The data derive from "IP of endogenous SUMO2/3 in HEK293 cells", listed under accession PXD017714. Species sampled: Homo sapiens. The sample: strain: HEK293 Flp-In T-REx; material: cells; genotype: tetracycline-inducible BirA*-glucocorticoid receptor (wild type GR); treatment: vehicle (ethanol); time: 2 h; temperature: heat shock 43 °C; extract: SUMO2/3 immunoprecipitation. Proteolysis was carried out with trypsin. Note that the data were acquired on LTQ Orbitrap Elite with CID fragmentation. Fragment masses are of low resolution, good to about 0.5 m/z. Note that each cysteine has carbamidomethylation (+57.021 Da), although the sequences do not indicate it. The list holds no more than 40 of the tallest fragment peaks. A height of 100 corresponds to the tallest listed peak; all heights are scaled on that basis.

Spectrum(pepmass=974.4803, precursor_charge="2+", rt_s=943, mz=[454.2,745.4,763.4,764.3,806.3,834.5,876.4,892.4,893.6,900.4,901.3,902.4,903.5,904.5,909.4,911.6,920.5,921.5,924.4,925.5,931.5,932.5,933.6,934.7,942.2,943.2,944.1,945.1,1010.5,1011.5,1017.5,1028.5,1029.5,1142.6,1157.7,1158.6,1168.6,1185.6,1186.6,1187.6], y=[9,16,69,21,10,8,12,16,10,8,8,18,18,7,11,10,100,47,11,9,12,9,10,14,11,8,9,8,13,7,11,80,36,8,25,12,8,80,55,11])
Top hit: RRLAWDTENTSEDVQK (toss-up)
Observed mass: 1946.946 Da
Peaks accounted for: {"806.3": "y7", "920.5": "y8 +N", "1028.5": "b8", "1142.6": "b9 +N", "902.4": "y8-H2O", "903.5": "y8-NH3", "1010.5": "b8-H2O", "904.5": "y8-NH3+i", "921.5": "y8+i", "1029.5": "b8+i"}